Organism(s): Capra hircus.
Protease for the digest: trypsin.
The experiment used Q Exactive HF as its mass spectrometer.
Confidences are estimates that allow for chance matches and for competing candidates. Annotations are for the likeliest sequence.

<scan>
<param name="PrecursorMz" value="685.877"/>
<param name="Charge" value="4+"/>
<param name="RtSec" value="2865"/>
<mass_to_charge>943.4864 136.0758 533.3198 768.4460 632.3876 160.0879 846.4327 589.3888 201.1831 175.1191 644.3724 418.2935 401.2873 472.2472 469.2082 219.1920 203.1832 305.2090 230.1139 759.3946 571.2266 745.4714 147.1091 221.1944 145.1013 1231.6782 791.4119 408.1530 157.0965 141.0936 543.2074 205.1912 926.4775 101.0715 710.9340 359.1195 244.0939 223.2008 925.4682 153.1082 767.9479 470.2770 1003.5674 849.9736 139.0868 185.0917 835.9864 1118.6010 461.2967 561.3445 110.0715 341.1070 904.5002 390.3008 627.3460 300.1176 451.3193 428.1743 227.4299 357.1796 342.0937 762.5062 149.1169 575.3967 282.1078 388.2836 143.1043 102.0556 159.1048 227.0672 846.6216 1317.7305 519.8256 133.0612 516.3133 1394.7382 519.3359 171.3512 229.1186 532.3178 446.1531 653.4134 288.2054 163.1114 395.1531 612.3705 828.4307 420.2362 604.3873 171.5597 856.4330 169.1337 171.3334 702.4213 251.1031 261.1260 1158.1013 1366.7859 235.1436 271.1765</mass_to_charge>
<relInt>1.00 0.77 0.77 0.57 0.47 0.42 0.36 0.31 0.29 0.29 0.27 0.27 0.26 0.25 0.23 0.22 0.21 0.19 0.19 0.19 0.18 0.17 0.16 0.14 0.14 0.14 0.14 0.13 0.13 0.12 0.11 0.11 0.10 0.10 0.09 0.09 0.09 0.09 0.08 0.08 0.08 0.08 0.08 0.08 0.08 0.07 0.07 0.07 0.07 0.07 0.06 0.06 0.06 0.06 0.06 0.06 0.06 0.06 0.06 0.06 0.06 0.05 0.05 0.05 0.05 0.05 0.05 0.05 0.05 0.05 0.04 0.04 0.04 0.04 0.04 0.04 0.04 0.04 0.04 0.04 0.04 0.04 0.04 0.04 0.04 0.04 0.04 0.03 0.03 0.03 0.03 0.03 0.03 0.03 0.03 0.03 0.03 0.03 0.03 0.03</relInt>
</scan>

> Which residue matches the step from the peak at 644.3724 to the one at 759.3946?
A gap of 115.0222 fits aspartate (D), residue mass 115.0269.

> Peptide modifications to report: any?
Yes, it is modified: an iTRAQ 8-plex tag on the N-terminus and an iTRAQ 8-plex tag on K5.

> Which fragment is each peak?
175.1191 [y1+ +R], 288.2054 [y2+ +L], 401.2873 [y3+ +L], 516.3133 [y4+ +D], 644.3724 [y5+ +Q], 759.3946 [y6+ +D], 846.4327 [y7+ +S], 943.4864 [y8+ +P], 472.2472 [y8++], 418.2935 [b1+ +[iTRAQ8plex]-I], 533.3198 [b2+ +D], 632.3876 [b3+ +V], 745.4714 [b4+ +I], 589.3888 [b5++ +K[iTRAQ8plex]], 653.4134 [b6++ +Q], 710.9340 [b7++ +D], 768.4460 [b8++ +D], 849.9736 [b9++ +Y], 271.1765 [y2-NH3+], 627.3460 [y5-NH3+], 828.4307 [y7-H2O+], 925.4682 [y8-H2O+], 702.4213 [b7-NH3++], 390.3008 [a1+], 604.3873 [a3+], 157.0965 [internal-PS-CO], 185.0917 [internal-PS], 229.1186 [internal-DL], 244.0939 [internal-QD], 282.1078 [internal-PSD-H2O], 300.1176 [internal-PSD], 359.1195 [internal-QDD], 428.1743 [internal-PSDQ], 446.1531 [internal-SDQD], 543.2074 [internal-PSDQD], 101.0715 [imm(Q)], 136.0758 [imm(Y)], 926.4775 [y8-H2O+ 13C]

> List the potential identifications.
[iTRAQ8plex]-IDVIK[iTRAQ8plex]QDDYVPSDQDLLR 0.99